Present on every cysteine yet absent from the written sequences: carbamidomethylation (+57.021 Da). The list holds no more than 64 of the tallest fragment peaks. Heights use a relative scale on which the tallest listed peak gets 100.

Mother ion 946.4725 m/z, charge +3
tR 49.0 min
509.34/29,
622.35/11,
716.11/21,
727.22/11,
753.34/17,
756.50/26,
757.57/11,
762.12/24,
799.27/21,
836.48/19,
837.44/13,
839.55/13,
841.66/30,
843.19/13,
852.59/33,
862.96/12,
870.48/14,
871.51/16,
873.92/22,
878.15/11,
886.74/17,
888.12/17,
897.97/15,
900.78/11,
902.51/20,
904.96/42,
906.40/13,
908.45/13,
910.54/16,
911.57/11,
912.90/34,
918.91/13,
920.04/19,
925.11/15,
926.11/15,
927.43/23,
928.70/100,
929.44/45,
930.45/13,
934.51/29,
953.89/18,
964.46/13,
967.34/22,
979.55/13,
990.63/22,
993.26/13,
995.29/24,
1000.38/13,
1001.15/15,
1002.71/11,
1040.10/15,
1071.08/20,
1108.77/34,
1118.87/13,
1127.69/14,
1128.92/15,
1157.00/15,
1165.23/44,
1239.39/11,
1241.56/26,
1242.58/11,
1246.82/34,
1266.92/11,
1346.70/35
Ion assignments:
509.34 y4
622.35 y5 +L
836.48 y7 +DV
964.46 y8 +Q
1127.69 y9 +Y
799.27 y14^2+
756.50 b7
870.48 b8 +N
1241.56 b11 +LEE
762.12 b14^2+ +PLA
1108.77 b20^2+
1165.23 b21^2+ +L
1246.82 b22^2+ +Y
852.59 b8-18
757.57 b7 isotope
837.44 y7 isotope
1242.58 b11 isotope
Proposed sequence: NPNAM[+15.9949]LVNLEEPLASTYQDVLYQAK (prob. 90%)
Calculated mass: 2836.3953 Da
Error: +0.1 ppm
Matched intensity: 29%
Backbone bonds with an ion: 10 of 24
Organism: Equus caballus
Residues the ladder does not order: N1-V7, L9-E11, P12-A14, S15-T16, D19-V20, Q23-K25

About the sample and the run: The sample material stems from Equus caballus. Tissue homogenized in RIPA buffer, SDS-PAGE, gel bands excised, in-gel trypsin digestion; nanoLC on PepMap C18 with a 60 min gradient, Orbitrap Fusion positive mode, DDA with CID ion-trap MS/MS. Proteolysis was carried out with trypsin. Acquisition was done on Orbitrap Fusion. Fragment masses are of low resolution, good to about 0.5 m/z.